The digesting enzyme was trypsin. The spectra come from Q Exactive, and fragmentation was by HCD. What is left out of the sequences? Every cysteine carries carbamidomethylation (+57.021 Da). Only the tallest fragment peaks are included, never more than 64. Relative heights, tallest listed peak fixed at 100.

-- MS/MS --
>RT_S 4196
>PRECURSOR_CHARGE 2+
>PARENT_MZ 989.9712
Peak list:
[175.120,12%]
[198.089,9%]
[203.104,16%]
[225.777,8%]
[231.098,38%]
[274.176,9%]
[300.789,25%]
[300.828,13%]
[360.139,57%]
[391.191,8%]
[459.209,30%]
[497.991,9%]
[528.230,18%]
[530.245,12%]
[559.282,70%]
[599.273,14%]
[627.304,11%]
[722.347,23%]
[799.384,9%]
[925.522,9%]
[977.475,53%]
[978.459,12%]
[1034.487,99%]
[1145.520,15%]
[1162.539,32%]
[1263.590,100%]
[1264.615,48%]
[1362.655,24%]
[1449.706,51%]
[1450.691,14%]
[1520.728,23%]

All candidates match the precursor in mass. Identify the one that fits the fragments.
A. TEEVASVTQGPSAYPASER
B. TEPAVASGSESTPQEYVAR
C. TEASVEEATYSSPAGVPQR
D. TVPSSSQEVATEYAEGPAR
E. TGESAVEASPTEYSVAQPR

Option A.

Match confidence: very high, 99%
What each peak is: 175.120 -> y1, 203.104 -> a2, 231.098 -> b2, 360.139 -> b3, 391.191 -> y3, 459.209 -> b4, 530.245 -> b5, 559.282 -> y5, 599.273 -> b6-H2O, 722.347 -> y6, 799.384 -> b8-H2O, 977.475 -> y9, 1034.487 -> y10, 1145.520 -> y11-NH3, 1162.539 -> y11, 1263.590 -> y12, 1362.655 -> y13, 1449.706 -> y14, 1520.728 -> y15